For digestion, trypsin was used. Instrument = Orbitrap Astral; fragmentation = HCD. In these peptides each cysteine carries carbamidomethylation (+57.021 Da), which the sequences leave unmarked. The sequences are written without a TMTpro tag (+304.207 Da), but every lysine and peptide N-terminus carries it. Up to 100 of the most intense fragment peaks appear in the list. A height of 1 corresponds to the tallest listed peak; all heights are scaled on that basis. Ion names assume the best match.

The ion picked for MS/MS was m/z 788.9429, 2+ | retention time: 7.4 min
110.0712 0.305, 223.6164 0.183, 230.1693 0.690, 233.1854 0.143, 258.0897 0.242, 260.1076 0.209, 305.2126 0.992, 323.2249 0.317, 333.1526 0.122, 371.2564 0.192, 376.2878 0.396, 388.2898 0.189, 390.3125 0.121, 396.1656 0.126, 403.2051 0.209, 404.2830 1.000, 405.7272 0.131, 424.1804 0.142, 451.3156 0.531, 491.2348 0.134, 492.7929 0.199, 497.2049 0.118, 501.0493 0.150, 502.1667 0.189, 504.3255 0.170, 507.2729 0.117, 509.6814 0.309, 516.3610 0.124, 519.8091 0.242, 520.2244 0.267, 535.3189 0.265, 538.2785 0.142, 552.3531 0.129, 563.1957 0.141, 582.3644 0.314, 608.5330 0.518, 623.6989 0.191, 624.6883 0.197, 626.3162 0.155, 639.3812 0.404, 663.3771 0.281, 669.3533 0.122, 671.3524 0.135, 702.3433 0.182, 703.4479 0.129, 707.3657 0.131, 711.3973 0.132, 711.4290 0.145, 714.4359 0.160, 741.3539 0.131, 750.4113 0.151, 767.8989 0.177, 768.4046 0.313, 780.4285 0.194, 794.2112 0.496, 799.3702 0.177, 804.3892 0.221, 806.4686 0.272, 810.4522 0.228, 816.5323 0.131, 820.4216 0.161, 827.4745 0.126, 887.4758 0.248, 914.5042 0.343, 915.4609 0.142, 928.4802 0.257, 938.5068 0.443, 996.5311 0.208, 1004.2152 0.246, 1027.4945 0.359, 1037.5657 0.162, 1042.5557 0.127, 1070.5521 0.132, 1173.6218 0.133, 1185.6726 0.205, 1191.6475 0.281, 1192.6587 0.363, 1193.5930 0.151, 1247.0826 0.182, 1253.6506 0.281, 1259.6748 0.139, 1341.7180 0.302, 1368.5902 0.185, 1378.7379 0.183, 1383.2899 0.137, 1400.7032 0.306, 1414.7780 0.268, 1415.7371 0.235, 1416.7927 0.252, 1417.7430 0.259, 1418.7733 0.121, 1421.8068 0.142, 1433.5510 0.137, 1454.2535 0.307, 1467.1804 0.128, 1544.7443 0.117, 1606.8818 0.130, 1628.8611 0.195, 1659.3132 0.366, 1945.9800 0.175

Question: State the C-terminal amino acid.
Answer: That is lysine (K).

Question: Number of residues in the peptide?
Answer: Number of residues: 8.

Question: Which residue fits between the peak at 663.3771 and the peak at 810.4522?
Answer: Delta = 147.0751; match: phenylalanine (F) (residue mass 147.0684).

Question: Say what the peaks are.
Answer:
* 451.3156 = y1 +K
* 582.3644 = y2 +M
* 639.3812 = y3 +G
* 914.5042 = y5 +FQ
* 1042.5557 = y6 +Q
* 1173.6218 = y7 +M
* 404.2830 = b1 +V
* 535.3189 = b2 +M
* 663.3771 = b3 +Q
* 810.4522 = b4 +F
* 938.5068 = b5 +Q
* 750.4113 = y4-NH3
* 376.2878 = a1
* 780.4285 = precursor-NH3 2+
* 333.1526 = internal FQG
* 305.2126 = whole tag

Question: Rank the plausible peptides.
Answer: VMQFQGMK
How sure: 99%

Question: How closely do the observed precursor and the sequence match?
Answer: Calculation gives m/z 788.9454, hence an error of -3.2 ppm.

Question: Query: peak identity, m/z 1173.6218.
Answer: Peak at m/z 1173.6218, assigned y7: the last 7 residues (MQFQGMK), charge 1+.

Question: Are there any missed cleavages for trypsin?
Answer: No.

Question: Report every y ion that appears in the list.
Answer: y1, y2, y3, y5, y6 and y7.